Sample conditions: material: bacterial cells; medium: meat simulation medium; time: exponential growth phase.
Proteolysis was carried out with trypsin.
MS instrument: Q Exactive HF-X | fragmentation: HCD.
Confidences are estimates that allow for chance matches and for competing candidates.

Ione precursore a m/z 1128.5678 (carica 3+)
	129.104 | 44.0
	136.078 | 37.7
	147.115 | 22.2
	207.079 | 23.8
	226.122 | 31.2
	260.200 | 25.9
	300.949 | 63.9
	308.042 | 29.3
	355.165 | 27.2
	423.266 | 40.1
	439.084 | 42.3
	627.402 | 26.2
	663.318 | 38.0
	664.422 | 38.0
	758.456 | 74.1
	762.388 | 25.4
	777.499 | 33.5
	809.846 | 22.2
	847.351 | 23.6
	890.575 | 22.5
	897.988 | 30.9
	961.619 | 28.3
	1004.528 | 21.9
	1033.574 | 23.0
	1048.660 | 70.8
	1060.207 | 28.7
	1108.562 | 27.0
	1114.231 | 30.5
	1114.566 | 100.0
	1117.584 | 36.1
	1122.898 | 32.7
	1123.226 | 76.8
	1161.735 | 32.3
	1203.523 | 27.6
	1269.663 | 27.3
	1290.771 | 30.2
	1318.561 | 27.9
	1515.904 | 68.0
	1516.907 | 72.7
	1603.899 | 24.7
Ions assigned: 147.115 (y1 +K), 260.200 (y2 +L), 423.266 (y3 +Y), 664.422 (y5 +LQ), 777.499 (y6 +I), 890.575 (y7 +I), 961.619 (y8 +A), 1048.660 (y9 +S), 1161.735 (y10 +I), 1290.771 (y11 +E), 1515.904 (y13 +PQ), 758.456 (y13²⁺), 1033.574 (y18²⁺), 207.079 (b1 +[Carbamyl]-Y), 847.351 (b7), 1203.523 (b10 +ENI), 1318.561 (b11 +D), 809.846 (b14²⁺ +GKD), 129.104 (y1-H2O), 1122.898 (prec-NH3³⁺), 226.122 (internal-PQ), 355.165 (internal-PQE), 136.078 (Y immonium), 1123.226 (prec-NH3³⁺ 13C), 1516.907 (y13 13C)
Best match: [Carbamyl]-YMGTDHVENIDGKDYSPQEISAIILQYLK
Assignment confidence: medium
Runners-up: none in contention